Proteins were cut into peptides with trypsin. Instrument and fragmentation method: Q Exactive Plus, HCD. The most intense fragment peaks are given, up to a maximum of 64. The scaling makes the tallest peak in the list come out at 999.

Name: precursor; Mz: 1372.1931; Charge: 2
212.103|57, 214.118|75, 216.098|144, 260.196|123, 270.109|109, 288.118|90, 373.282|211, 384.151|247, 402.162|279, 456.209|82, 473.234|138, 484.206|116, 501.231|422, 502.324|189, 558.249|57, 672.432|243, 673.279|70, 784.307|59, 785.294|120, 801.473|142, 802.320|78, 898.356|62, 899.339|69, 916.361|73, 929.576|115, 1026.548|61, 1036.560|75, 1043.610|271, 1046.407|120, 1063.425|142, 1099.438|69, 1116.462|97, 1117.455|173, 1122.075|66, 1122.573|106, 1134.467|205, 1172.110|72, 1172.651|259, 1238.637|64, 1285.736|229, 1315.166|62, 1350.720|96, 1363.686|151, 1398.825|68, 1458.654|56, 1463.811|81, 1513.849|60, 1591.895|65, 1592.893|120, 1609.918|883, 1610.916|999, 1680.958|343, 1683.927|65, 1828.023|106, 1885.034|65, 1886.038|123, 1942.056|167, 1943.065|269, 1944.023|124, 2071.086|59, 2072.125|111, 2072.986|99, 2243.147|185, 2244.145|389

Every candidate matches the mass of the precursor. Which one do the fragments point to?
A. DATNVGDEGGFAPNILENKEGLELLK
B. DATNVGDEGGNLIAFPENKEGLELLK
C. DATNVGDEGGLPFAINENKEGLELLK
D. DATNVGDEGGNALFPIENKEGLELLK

Option A. Matches (b and y ions) = 28 for A, 21 for B, 21 for C and 23 for D.

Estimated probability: 99%
Marked peaks:
- y2, 260.20
- y3, 373.28
- y4, 502.32
- y6, 672.43
- y7, 801.47
- y8, 929.58
- y9, 1043.61
- y10, 1172.65
- y11, 1285.74
- y12, 1398.83
- y14, 1609.92
- y15, 1680.96
- y16, 1828.02
- y17, 1885.03
- y18, 1942.06
- y19, 2071.09
- y21, 2243.15
- y21^2, 1122.08
- b3, 288.12
- b4, 402.16
- b5, 501.23
- b6, 558.25
- b7, 673.28
- b8, 802.32
- b10, 916.36
- b11, 1063.43
- b12, 1134.47
- b15, 1458.65
- y14-18, 1591.90
- y14-17, 1592.89
- b3-18, 270.11
- b4-18, 384.15
- b5-17, 484.21
- b8-18, 784.31
- b8-17, 785.29
- b10-18, 898.36
- b10-17, 899.34
- b11-17, 1046.41
- b12-18, 1116.46
- b12-17, 1117.46
- a5, 473.23
- precursor-17^2, 1363.69
- int(PN), 212.10
- int(NV), 214.12
- int(TN), 216.10
- y21^2 M+1, 1122.57
- y14 M+1, 1610.92
- y17 M+1, 1886.04
- y18 M+1, 1943.07
- y21 M+1, 2244.15